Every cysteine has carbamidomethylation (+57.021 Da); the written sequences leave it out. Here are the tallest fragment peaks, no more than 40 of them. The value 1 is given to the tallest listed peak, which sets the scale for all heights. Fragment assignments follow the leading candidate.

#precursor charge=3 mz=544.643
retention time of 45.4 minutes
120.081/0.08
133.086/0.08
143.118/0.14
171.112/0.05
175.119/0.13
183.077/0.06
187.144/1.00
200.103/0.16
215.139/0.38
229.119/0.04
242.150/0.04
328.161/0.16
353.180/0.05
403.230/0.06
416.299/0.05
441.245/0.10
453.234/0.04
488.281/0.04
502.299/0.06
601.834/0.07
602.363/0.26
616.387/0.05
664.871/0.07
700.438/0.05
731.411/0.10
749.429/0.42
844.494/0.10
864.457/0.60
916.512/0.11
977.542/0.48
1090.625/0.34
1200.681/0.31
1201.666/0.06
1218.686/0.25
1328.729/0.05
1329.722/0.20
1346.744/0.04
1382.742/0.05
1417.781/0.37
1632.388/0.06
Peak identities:
175.119  y1
416.299  y3
602.363  y5
749.429  y6
864.457  y7
977.542  y8
1090.625  y9
1218.686  y10
1346.744  y11
1417.781  y12
215.139  b2
1200.681  y10-H2O
1201.666  y10-NH3
1328.729  y11-H2O
664.871  y11-H2O²⁺
187.144  a2
200.103  int AQ
229.119  int ID
242.150  int QL
328.161  int AQQ
441.245  int LAQQ
120.081  imm(F)
ID: TLAQQLIDFGEIKR
Confidence: 99%
Also possible: none
PTMs: none
Molecular formula: C73H122N20O22
Bond coverage: 10 of 13
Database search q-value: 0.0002
Precursor neutral mass: 1630.907 Da

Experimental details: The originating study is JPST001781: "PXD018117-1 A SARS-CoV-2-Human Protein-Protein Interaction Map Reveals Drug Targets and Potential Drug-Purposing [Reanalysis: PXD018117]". Enzymatic digestion was performed using trypsin. The experiment used Q Exactive Plus as its mass spectrometer.